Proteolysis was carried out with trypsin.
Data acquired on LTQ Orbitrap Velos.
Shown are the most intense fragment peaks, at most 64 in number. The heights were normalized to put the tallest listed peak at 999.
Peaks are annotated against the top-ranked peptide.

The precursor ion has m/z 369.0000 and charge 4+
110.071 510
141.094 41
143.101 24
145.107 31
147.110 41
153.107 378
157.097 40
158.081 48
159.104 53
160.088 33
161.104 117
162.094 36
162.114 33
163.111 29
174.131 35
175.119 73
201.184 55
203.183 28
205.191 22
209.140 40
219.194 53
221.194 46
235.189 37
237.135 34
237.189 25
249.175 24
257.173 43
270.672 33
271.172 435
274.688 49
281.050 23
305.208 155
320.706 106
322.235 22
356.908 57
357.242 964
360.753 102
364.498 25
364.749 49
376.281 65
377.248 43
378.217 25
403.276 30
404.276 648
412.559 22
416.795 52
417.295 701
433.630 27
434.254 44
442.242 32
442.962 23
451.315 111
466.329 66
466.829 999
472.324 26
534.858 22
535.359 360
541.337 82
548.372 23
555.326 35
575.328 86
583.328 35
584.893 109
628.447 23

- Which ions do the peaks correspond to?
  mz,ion
175.119,y1+ +R
360.753,y3++ +LK[iTRAQ8plex]
417.295,y4++ +L
466.829,y5++ +V
535.359,y6++ +H
357.242,y6+++
404.276,b1+ +[iTRAQ8plex]-V
541.337,b2+ +H
271.172,b2++
320.706,b3++ +V
377.248,b4++ +L
433.630,b6+++ +LK[iTRAQ8plex]
376.281,a1+
364.498,prec-H2O++++
209.140,internal-HV-CO
237.135,internal-HV
110.071,Imm-H

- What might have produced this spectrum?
  [iTRAQ8plex]-VHVLLK[iTRAQ8plex]R 85%

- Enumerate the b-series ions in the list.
  b1, b2, b3, b4 and b6.

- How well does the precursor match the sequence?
  The mass error is -7.0 ppm, as the calculated m/z is 369.0026.

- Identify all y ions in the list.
  y1, y3, y4, y5 and y6.